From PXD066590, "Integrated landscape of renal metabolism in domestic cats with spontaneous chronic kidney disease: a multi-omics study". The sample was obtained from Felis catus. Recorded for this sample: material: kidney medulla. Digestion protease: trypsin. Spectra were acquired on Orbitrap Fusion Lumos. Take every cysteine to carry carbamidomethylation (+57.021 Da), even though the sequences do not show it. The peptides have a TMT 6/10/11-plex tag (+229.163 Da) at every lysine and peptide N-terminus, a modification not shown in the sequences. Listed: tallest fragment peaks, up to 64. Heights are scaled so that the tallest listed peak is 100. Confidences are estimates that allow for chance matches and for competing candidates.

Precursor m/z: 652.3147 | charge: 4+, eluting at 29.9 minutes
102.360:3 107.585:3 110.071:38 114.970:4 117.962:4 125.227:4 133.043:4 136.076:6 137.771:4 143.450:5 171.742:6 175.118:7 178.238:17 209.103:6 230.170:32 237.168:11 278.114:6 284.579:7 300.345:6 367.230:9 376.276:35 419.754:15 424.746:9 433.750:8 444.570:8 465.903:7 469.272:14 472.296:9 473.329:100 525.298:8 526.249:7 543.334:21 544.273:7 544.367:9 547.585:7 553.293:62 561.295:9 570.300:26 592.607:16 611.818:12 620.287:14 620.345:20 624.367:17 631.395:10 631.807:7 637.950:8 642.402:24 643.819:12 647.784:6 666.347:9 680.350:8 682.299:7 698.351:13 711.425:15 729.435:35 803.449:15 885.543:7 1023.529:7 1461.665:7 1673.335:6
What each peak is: 376.276: y1, 473.329: y2, 237.168: y2(2+), 544.367: y3, 631.395: y4, 803.449: y6, 1023.529: y8, 472.296: b2, 543.334: b3, 642.402: b4, 729.435: b5, 433.750: b6(2+), 469.272: b7(2+), 570.300: b9(2+), 643.819: b10(2+), 547.585: b13(3+), 711.425: b5-H2O, 424.746: b6-H2O(2+), 561.295: b9-H2O(2+), 209.103: internal HA, 278.114: internal GYG, 110.071: immonium H, 133.043: immonium C(cam), 136.076: immonium Y, 230.170: tag ion
Proposed peptide: LEAVSHASDM[+15.9949]HCGYGDSAPK
Estimated confidence: near certain, 99%
PTMs: oxidation on M10
Formula: C104[13C]8H174N28[15N]2O37S2
Calculated monoisotopic mass: 2605.2307 Da
Precursor error: -0.4 ppm
Explained intensity: 57%
Cleavages seen: 15 of 19
Protein match: Adenylyl cyclase-associated protein (CAP1, A0ABI8AJ08)
Position in protein: 22-41
Protein's organism: Felis catus
Residues whose order the peaks leave open: L1-E2, S8-D9, H11-C12, G15-D16